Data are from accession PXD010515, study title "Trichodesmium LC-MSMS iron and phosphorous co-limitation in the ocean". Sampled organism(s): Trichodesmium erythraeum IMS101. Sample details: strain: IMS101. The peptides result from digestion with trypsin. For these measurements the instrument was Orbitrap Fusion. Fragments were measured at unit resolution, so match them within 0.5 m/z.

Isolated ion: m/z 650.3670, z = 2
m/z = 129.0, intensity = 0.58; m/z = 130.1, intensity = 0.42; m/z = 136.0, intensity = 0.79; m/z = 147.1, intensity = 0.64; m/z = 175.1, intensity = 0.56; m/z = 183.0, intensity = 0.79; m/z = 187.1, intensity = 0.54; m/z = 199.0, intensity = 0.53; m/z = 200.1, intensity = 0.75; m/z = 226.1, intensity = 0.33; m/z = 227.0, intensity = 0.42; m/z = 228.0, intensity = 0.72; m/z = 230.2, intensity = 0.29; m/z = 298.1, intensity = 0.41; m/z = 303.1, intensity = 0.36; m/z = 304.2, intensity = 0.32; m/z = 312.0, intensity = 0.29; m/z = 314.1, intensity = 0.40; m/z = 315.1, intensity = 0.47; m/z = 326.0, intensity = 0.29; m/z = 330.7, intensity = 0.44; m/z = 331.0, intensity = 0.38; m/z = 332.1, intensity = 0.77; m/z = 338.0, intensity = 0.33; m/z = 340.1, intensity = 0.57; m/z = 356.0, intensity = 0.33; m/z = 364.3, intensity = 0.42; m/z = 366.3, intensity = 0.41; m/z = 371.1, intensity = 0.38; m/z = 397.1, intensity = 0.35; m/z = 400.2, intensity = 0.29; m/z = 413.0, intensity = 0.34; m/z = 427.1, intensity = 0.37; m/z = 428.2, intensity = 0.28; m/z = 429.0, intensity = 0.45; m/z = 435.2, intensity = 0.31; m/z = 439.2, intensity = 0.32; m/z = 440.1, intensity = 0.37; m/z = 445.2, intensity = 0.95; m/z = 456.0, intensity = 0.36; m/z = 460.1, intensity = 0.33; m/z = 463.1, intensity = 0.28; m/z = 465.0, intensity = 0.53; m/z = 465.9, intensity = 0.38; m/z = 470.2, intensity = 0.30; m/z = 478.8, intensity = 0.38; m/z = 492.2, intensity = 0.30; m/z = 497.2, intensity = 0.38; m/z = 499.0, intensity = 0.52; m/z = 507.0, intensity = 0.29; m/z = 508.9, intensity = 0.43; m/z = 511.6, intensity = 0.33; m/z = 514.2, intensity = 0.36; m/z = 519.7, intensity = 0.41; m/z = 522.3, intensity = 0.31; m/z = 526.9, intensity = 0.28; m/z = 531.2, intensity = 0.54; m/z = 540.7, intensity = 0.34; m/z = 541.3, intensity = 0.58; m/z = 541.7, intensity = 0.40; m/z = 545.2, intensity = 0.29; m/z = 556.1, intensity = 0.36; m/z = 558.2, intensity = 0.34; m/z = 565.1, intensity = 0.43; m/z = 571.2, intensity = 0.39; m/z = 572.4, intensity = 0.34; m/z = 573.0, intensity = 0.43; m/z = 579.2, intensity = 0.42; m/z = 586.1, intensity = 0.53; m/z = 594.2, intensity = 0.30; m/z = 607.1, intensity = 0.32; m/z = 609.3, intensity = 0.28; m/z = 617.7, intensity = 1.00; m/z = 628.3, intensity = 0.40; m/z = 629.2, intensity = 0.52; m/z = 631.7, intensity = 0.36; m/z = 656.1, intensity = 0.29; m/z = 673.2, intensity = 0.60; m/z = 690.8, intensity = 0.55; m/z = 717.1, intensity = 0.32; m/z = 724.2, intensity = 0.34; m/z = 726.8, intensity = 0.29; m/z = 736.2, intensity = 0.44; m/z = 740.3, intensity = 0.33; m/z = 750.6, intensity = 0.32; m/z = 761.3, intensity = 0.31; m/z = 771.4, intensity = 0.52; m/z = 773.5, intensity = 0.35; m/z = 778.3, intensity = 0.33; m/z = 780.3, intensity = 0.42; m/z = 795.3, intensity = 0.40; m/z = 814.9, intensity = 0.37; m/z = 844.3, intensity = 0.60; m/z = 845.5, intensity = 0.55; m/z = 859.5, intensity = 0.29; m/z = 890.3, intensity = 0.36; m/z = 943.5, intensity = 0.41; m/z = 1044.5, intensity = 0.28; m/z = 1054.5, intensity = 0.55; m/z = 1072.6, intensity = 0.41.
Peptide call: QVEVSQAILNAK - 99%
Formula: C56H98N16O19; Calculated monoisotopic mass: 1298.7194 Da; Mass error: +0.0 ppm; Matched intensity: 18%; Bonds covered: 8 of 11; Protein match: magnesium chelatase (Tery_0866, Q117Q2); Position in protein: 355-366
Assigned peaks: y1-H2O at 129.0; y1 at 147.1; a2 or y2-H2O at 200.1; b2 at 228.0; y3-H2O at 314.1; y3 at 332.1; b3-NH3 at 340.1; y4 at 445.2; y5 at 558.2; y6 at 629.2; y8 at 844.3; y9 at 943.5; y10 at 1072.6